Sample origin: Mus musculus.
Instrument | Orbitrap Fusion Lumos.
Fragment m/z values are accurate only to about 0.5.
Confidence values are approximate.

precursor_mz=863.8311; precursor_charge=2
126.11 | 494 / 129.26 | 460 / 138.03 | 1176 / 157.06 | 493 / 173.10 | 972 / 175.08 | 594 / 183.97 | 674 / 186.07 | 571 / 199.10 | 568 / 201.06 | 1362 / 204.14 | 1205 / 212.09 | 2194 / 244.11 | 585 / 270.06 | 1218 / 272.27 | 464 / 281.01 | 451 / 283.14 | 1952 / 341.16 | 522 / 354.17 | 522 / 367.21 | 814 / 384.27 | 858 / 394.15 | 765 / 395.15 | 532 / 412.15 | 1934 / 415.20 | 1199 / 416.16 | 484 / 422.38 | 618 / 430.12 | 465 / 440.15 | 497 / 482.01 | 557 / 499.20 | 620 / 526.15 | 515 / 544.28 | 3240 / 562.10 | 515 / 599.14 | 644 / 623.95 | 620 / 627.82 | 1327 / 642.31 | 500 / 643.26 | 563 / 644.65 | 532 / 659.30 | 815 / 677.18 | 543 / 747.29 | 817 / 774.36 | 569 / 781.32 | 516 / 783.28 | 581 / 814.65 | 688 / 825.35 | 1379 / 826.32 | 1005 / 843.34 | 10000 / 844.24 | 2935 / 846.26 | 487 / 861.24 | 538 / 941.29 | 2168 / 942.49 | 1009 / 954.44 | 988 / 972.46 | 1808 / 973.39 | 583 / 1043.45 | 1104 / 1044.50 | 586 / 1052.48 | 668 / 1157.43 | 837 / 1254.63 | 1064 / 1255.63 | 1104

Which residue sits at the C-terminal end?
Arginine, i.e. R.

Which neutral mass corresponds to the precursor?
1725.648 Da, the result of (m/z minus 1.00728) times 2.

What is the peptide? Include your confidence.
AESSPNAEPSDEGNS[Phospho]R, probability 95%

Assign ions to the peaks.
y1-H2O at 157.06; a2 at 173.10; y1 at 175.08; b2 at 201.06; y2-H3PO4 at 244.11; b3-H2O at 270.06; y4-H3PO4 at 415.20; y8-H3PO4++ at 422.38; y5-H3PO4 at 544.28; y12-H3PO4++ at 627.82; y5 at 642.31; y6-H3PO4 at 659.30; y8-H3PO4 at 843.34; y8 at 941.29; y9-H3PO4 at 972.46; y9-H3PO4 iso1 at 973.39; y10-H3PO4 at 1043.45; y10-H3PO4 iso1 at 1044.50; y9-H2O at 1052.48; y11-H3PO4 at 1157.43; y12-H3PO4 or b13-NH3 at 1254.63; y11 at 1255.63

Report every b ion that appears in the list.
b2.

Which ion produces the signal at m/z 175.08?
Peak m/z 175.08 -> y1: the last residue (R), charge 1+.

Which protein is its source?
SPARC-like protein 1 (Sparcl1, P70663), residues 397 to 412.

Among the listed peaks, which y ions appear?
y1, y5, y8 and y11.